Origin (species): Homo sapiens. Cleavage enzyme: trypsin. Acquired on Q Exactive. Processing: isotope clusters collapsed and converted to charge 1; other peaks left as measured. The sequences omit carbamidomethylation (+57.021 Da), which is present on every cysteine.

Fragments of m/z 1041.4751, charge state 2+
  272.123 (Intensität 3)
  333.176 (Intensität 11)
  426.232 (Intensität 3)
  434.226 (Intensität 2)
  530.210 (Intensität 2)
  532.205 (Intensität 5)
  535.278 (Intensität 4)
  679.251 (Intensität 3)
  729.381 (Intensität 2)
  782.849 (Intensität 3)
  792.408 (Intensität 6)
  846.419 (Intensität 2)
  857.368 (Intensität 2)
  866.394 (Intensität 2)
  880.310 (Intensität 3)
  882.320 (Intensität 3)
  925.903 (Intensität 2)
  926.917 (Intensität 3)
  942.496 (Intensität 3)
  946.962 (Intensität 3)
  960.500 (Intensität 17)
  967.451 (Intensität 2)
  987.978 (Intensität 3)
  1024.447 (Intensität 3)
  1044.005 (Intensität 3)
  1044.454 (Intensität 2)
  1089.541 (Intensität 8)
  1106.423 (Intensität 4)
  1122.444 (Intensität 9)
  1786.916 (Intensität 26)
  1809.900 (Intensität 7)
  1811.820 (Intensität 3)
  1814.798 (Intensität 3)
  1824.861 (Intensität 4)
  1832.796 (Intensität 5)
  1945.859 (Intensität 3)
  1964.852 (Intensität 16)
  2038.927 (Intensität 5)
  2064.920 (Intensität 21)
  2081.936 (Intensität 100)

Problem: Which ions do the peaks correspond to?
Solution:
272.123 b(3)
333.176 y(3)
426.232 internal EPAK
434.226 y(4)
532.205 b(5)
535.278 y(5)
679.251 b(6)
792.408 y(7)
846.419 y(8)-NH3
880.310 b(8)
925.903 b(17)^2
942.496 y(9)-H2O
960.500 y(9)
1089.541 y(10)
1122.444 b(10)
1832.796 b(17)-H2O
1964.852 b(18)
2081.936 p

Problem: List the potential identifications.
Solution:
- DGVMEM(ox)NSIEPAKETTTNV - 0.95

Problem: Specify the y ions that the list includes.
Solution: y3, y4, y5, y7, y9 and y10.